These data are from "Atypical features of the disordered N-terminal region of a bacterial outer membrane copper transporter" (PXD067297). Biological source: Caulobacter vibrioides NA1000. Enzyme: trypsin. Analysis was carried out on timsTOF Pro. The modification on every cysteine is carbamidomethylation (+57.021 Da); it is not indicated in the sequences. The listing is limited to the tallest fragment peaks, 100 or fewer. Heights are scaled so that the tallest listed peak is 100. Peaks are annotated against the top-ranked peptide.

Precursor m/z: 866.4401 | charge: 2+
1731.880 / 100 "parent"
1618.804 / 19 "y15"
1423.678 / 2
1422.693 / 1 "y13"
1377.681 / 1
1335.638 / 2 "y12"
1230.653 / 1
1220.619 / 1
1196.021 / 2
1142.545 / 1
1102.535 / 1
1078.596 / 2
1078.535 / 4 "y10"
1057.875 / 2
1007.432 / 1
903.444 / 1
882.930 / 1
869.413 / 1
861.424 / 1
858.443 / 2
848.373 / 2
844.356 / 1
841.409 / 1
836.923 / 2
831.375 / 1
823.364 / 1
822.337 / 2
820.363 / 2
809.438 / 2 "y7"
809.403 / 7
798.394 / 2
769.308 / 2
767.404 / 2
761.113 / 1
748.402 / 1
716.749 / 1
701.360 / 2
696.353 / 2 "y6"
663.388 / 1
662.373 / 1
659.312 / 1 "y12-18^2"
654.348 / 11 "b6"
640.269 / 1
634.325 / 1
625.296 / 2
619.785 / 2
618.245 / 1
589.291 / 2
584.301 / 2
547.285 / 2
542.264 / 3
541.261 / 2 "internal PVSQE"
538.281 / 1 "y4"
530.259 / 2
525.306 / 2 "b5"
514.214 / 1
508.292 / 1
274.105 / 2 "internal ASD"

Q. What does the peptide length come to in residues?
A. 16 residues in total.

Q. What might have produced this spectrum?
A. IPVSQEPGDLASDYIK - confident